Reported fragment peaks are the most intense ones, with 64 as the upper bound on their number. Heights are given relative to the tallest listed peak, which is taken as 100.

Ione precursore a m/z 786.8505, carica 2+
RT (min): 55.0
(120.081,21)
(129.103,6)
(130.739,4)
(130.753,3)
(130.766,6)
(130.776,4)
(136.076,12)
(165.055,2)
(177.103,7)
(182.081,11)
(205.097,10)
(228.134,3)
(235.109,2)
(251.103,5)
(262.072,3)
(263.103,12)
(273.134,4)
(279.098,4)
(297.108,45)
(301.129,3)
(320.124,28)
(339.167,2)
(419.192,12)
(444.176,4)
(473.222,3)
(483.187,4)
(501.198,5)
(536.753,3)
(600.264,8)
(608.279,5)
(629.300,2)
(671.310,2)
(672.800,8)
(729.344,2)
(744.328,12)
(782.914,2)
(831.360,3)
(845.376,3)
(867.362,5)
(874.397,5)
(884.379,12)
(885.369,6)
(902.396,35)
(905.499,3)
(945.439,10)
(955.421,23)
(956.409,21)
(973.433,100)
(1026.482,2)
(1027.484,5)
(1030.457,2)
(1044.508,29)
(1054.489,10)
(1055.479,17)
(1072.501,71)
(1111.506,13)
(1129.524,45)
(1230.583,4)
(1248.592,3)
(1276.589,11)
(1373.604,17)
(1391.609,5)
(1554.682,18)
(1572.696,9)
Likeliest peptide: QSERQDSAAVGFDY (very high)
Modifications: none | Elemental formula: C66H97N19O26 | Theoretical neutral mass: 1571.6852 Da | Cleavages seen: 9 of 13 | From protein: Src substrate cortactin (CTTN, Q14247) | Residues whose order the peaks leave open: Q1-Q5
Peak labels:
mz,ion
973.433,b9+
1072.501,b10+
1129.524,b11+
297.108,y2+
902.396,b8+
1044.508,a10+
320.124,int(GFD)
955.421,b9-H2O+
120.081,imm F
956.409,b9-NH3+
1373.604,b13-H2O+
1055.479,b10-NH3+
1111.506,b11-H2O+
884.379,b8-H2O+
419.192,int(VGFD)
744.328,b6+
136.076,imm Y
263.103,int(FD)
1276.589,b12+
182.081,y1+
205.097,int(GF)
1054.489,b10-H2O+
945.439,a9+
1572.696,precursor+
600.264,y5+
177.103,int(GF-CO)
885.369,b8-NH3+
1391.609,b13+
874.397,a8+
501.198,y4+
279.098,y2-H2O+
483.187,y4-H2O+
444.176,y3+
831.360,b7+
1248.592,a12+
536.753,b10++
228.134,int(AVG)
671.310,y6+
629.300,b5+
235.109,int(FD-CO)

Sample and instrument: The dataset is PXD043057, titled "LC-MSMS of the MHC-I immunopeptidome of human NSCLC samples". Derived from Homo sapiens. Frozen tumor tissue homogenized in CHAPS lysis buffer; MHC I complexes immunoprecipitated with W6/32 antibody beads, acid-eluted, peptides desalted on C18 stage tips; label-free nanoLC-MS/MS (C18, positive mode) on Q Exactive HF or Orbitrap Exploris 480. Experimental condition: material: lung tumor tissue; clinical group: non-small cell lung carcinoma; extract: MHC class I immunoprecipitation (W6/32), eluted peptides. Which protease was used? None; the peptides were measured undigested.